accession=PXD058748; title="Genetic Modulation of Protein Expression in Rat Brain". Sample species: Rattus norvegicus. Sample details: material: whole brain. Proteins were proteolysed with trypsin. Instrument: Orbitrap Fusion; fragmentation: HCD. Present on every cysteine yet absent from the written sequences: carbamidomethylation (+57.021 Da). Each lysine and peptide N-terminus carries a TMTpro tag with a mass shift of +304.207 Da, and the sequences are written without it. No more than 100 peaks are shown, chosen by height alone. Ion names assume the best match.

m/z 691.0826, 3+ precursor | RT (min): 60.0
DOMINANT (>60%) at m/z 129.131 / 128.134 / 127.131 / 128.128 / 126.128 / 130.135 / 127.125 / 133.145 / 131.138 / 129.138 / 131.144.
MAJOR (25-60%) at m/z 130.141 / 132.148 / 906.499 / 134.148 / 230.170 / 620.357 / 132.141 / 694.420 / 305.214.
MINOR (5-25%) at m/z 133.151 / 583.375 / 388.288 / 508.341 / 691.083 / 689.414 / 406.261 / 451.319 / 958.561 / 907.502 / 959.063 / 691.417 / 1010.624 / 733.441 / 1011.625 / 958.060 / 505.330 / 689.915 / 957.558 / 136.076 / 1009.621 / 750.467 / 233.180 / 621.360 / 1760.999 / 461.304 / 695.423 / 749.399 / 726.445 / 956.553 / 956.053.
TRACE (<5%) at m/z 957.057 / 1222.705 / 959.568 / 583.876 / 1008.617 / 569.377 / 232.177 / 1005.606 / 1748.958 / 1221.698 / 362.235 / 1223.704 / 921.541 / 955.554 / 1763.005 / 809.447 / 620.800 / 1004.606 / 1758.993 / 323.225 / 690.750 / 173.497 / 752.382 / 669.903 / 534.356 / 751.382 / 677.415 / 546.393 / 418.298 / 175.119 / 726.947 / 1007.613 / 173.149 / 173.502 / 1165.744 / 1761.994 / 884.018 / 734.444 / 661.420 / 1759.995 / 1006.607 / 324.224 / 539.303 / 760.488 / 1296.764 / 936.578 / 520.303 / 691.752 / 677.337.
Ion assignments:
451.319	y1+
508.341	y2+
694.420	y3+
809.447	y4+
906.499	y5+
669.903	y6++
726.445	y7++
406.261	b1+
505.330	b2+
620.357	b3+
733.441	b4+
1165.744	b5+
583.375	b5++
689.414	b7++
691.083	prec+++
546.393	int LK
661.420	int DLK
760.488	int VDLK
305.214	cleaved tag
126.128	reporter
127.125	reporter
127.131	reporter
128.128	reporter
128.134	reporter
129.131	reporter
129.138	reporter
130.135	reporter
130.141	reporter
131.138	reporter
131.144	reporter
132.141	reporter
132.148	reporter
133.145	reporter
133.151	reporter
134.148	reporter
583.876	b5++ iso1
621.360	b3+ iso1
689.915	b7++ iso1
691.417	prec+++ iso1
691.752	prec+++ iso2
695.423	y3+ iso1
726.947	y7++ iso1
734.444	b4+ iso1
907.502	y5+ iso1
Proposed peptide: TVDLKPDWGK (confident, 99%)
Mods: only the fixed ones
Bonds covered: 9 of 9
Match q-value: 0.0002
From protein: Stress-induced-phosphoprotein 1 (Stip1, O35814)
Precursor neutral mass: 2070.226 Da
Order not fixed by the main ion series: none